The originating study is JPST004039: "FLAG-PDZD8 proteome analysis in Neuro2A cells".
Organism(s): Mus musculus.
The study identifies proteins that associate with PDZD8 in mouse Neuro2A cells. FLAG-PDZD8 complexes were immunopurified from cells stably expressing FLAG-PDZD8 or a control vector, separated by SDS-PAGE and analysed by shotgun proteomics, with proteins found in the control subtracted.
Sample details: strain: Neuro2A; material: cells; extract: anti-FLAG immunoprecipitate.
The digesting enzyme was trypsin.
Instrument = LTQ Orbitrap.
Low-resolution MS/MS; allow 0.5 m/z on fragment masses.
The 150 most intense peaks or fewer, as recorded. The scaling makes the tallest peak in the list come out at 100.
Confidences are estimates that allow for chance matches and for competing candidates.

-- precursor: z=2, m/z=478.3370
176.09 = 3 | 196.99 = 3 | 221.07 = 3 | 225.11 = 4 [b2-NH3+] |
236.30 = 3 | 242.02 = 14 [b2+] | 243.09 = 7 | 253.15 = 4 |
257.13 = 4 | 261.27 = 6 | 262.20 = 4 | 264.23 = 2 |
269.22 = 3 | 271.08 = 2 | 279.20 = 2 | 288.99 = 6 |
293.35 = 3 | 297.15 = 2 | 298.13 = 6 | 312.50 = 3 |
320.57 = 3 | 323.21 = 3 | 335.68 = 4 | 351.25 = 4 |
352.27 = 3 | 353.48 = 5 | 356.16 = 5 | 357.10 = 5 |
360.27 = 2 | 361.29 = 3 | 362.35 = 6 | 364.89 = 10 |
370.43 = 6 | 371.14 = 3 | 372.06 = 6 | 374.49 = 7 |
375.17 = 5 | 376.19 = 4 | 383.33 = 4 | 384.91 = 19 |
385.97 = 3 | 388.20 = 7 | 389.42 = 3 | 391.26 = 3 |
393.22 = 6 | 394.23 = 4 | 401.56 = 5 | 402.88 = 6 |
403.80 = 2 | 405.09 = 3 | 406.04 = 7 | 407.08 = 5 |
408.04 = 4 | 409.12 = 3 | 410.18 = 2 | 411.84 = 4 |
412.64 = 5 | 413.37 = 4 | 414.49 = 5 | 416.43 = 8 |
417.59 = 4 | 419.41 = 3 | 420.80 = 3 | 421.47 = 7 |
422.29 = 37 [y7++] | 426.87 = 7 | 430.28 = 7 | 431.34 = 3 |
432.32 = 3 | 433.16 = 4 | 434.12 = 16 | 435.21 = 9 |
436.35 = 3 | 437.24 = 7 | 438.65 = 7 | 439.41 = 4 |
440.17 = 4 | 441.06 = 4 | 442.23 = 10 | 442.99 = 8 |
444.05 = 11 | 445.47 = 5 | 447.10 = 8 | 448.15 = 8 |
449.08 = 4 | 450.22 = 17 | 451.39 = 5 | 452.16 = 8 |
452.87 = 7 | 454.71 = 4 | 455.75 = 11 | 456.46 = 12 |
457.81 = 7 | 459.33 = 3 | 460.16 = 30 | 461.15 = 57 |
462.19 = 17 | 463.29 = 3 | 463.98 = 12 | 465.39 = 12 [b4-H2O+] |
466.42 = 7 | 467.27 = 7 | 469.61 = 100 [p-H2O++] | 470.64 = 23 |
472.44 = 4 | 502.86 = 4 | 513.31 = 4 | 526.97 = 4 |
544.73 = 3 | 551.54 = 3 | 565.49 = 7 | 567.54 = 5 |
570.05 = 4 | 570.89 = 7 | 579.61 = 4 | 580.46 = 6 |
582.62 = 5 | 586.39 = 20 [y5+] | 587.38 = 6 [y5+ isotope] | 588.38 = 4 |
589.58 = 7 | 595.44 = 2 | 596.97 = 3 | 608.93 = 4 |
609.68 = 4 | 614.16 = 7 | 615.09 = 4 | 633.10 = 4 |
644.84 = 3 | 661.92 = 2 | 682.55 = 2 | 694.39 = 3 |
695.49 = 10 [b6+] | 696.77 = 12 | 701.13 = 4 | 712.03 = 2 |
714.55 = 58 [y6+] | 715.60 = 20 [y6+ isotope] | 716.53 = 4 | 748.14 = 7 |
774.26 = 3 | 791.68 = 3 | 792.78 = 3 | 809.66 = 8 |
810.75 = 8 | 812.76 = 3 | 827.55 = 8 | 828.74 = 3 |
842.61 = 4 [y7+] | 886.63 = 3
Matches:
  LKKLVLNK (0.95)
Modifications: none | Calculated mass: 954.6590 Da | Share of listed intensity explained: 26% | Cleavages seen: 4 of 7 | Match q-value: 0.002 | Protein match: Protein flightless-1 homolog (Flii, Q9JJ28) | Position in protein: 342-349 | Organism: Mus musculus | Neutral mass: 954.659 Da